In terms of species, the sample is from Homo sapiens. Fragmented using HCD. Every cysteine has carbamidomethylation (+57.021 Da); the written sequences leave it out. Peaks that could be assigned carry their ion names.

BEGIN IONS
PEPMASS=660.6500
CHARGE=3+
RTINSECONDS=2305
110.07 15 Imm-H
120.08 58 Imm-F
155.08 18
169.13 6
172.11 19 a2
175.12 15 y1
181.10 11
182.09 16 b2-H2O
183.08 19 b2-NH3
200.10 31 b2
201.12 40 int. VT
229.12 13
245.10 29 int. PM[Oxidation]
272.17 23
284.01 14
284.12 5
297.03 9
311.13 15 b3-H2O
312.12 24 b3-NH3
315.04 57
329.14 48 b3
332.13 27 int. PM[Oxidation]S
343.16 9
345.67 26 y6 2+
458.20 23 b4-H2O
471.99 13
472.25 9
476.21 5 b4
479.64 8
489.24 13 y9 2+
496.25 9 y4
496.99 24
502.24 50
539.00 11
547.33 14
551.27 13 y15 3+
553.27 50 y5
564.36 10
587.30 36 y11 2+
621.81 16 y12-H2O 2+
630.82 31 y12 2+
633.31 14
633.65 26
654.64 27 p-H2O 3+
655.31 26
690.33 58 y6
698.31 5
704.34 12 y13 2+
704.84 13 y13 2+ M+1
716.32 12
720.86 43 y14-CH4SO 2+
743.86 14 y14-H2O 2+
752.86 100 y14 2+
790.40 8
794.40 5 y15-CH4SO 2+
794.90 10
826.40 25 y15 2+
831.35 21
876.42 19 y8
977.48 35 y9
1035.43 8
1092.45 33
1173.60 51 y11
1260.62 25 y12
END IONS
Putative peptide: QAEFPM[Oxidation]SPVTSVHGGTYR
Conf.: confident
Calculated monoisotopic mass: 1978.9207 Da; Bonds covered: 12 of 17; From protein: Leukocyte immunoglobulin-like receptor subfamily B member 4 (LILRB4, Q8NHJ6); Neutral mass: 1978.928 Da; Order not fixed by the main ion series: Q1-A2, P8-V9, S11-V12, G15-Y17